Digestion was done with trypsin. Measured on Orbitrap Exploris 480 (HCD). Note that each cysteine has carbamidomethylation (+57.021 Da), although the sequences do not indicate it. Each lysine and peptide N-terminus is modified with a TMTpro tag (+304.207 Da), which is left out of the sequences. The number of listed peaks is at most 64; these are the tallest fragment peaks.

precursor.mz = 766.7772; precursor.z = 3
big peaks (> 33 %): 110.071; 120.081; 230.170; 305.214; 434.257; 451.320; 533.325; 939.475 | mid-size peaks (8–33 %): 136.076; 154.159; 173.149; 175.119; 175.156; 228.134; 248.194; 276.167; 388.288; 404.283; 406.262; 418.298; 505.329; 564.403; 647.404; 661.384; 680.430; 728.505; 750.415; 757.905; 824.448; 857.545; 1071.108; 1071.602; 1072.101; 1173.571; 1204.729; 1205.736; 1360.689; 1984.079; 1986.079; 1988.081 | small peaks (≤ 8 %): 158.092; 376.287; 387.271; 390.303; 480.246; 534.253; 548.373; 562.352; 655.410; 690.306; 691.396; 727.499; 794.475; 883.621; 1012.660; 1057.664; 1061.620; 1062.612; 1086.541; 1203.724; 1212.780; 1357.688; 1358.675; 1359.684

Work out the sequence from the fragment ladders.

Charge 3+ and m/z 766.7772 put the neutral mass of the precursor at 2297.310 Da.

The y ladder begins at 19.018 (water plus a proton) and is read from the C-terminus:
y1 451.320: +432.302 = K(+304.21)
y2 883.621: +432.301 = K(+304.21)
y3 1012.660: +129.039 = E
y5 1212.780: +200.120 = tentatively L/I + S, or T + V, order unknown
From the final y ion to the full peptide (MH+): 1085.54 = residues not identified by this step

The b-ion series, read from the N-terminus, with a start of 1.007 (one proton):
b1 434.257: +433.250 = E with the terminal +304.21
b2 533.325: +99.068 = V
b3 661.384: +128.059 = Q
b4 824.448: +163.064 = Y
b5 939.475: +115.027 = D
b6 1086.541: +147.066 = F
b7 1173.571: +87.030 = S

Joining the ladders at b 1173.571 and y 1012.660: 113.09 = L/I

Match: EVQYDFSLEKK, calculated mass 2297.309 Da. The ladders do not distinguish L from I.

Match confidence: 99%
Assignments: 451.320 [y1+]; 883.621 [y2+]; 1012.660 [y3+]; 1212.780 [y5+]; 680.430 [y6++]; 434.257 [b1+]; 533.325 [b2+]; 661.384 [b3+]; 824.448 [b4+]; 939.475 [b5+]; 1086.541 [b6+]; 1173.571 [b7+]; 406.262 [a1+]; 505.329 [a2+]; 120.081 [imm. F]; 136.076 [imm. Y]; 305.214 [cleaved tag]